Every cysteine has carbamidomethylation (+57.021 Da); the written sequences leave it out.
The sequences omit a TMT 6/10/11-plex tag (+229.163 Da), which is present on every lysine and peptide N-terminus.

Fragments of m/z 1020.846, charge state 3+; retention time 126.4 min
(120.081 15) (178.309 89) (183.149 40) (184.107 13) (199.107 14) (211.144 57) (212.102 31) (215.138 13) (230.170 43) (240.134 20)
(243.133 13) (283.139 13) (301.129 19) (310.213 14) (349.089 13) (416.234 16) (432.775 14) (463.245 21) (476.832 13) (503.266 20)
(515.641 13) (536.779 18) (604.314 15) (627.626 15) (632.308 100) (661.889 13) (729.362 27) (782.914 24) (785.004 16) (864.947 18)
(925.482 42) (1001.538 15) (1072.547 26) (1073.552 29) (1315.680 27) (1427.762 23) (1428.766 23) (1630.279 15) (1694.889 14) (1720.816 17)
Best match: GSEEPPVFLEIHYMGSPNATEAPLVF
Assignment confidence: 0.90
Theoretical neutral mass: 3059.5153 Da | Bonds covered: 7 of 25 | Species: Mus musculus | Cleavage: one end was not made by the enzyme | Order taken from the database: G1-E3, P6-V7, L9-I11, Y13-F26
Ions assigned:
(120.081 15) [immonium F] (178.309 89) [none] (183.149 40) [none] (184.107 13) [none] (199.107 14) [none] (211.144 57) [none] (212.102 31) [none] (215.138 13) [none] (230.170 43) [intact tag] (240.134 20) [none]
(243.133 13) [none] (283.139 13) [int PNA] (301.129 19) [none] (310.213 14) [int PLV] (349.089 13) [none] (416.234 16) [none] (432.775 14) [none] (463.245 21) [none] (476.832 13) [none] (503.266 20) [b3]
(515.641 13) [none] (536.779 18) [none] (604.314 15) [a4] (627.626 15) [none] (632.308 100) [b4] (661.889 13) [none] (729.362 27) [b5] (782.914 24) [b12++] (785.004 16) [none] (864.947 18) [none]
(925.482 42) [b7] (1001.538 15) [none] (1072.547 26) [b8] (1073.552 29) [b8 M+1] (1315.680 27) [none] (1427.762 23) [b11] (1428.766 23) [b11 M+1] (1630.279 15) [none] (1694.889 14) [none] (1720.816 17) [none]

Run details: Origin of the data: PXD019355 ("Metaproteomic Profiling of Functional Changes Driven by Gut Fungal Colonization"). This sample is of Mus musculus origin. Recorded for this sample: material: jejunal tissue. The peptides result from digestion with trypsin. Instrument = Orbitrap Fusion Lumos; fragmentation = HCD.